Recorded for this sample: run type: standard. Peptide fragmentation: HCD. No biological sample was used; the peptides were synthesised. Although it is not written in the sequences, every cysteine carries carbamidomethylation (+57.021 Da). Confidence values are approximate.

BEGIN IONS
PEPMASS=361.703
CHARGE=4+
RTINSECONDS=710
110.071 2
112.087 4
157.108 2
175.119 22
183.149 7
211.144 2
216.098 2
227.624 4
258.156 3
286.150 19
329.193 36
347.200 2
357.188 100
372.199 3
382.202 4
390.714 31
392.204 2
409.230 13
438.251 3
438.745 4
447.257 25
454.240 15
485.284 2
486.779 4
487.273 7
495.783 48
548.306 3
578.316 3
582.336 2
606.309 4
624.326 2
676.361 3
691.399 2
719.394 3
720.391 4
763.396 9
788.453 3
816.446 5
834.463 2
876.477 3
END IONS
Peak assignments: H immonium 110.071; R-NH3 immonium 112.087; y1-H2O 157.108; y1 175.119; internal PL-CO 183.149; internal PL 211.144; internal SQ 216.098; b4^2+ 227.624; a2 258.156; b2 286.150; a3 329.193; y5^2+ 347.200; b3 357.188; internal SQR 372.199; y6-NH3^2+ 382.202; y6^2+ 390.714; y3-NH3 392.204; y3 409.230; y7-H2O^2+ 438.251; y7-NH3^2+ 438.745; y7^2+ 447.257; b4 454.240; internal LSQR 485.284; y8-H2O^2+ 486.779; y8-NH3^2+ 487.273; y8^2+ 495.783; y4-NH3 548.306; internal PLSQR 582.336; y5-NH3 676.361; y6-NH3 763.396; y7-NH3 876.477
Suggested sequence: REAPPLSQRPHR
Confidence in the match: almost certain, 99%
Theoretical neutral mass: 1442.7855 Da
Share of listed intensity explained: 94%
Cleavages seen: 8 of 11
Order not fixed by the main ion series: R1-E2, Q8-R9, P10-H11